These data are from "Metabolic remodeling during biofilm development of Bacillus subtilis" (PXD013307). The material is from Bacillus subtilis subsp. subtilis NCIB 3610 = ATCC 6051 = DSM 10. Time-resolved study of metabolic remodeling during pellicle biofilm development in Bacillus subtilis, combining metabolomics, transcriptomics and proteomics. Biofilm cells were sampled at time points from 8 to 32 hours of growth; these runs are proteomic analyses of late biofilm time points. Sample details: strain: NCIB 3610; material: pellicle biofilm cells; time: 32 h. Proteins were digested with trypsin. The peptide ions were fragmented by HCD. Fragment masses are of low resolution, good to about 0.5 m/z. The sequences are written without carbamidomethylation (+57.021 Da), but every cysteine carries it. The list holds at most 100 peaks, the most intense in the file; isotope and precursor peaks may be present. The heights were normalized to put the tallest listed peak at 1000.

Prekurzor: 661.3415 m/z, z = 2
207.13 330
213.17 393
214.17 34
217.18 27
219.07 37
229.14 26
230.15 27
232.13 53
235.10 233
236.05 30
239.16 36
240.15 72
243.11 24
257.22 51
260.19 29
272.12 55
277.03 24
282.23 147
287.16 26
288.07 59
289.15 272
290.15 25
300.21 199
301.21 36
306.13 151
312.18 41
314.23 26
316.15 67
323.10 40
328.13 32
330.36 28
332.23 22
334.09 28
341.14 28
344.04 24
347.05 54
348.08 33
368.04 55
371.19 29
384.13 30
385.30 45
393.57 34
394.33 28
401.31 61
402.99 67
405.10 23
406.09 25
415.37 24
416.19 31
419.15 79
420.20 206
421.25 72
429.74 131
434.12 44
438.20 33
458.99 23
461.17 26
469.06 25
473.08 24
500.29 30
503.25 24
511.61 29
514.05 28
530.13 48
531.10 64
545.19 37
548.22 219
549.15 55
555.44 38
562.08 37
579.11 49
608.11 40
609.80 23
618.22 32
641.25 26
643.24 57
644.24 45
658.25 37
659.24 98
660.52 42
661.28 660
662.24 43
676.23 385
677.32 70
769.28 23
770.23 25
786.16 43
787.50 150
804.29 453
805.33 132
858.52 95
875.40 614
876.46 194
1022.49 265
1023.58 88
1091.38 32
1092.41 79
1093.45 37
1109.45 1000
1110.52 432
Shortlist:
1) LVSFAQQQMGGR (prob. 0.99)
Mods: none
Molecular formula: C56H92N18O17S
Share of listed intensity explained: 55%
Backbone bonds with an ion: 9 of 11
From protein: Small, acid-soluble spore protein B (sspB, P04832)
Protein's organism: Bacillus subtilis
Stretches of unproven order: L1-V2, G11-R12
Fragment assignments: 213.17 -> b_2, 232.13 -> y_2, 282.23 -> b_3-H2O, 289.15 -> y_3, 300.21 -> b_3, 420.20 -> y_4, 421.25 -> y_4 isotope, 500.29 -> b_5-H2O, 548.22 -> y_5, 549.15 -> y_5 isotope, 659.24 -> y_6-NH3, 676.23 -> y_6, 677.32 -> y_6 isotope, 804.29 -> y_7, 805.33 -> y_7 isotope, 875.40 -> y_8, 876.46 -> y_8 isotope, 1022.49 -> y_9, 1023.58 -> y_9 isotope, 1109.45 -> y_10, 1110.52 -> y_10 isotope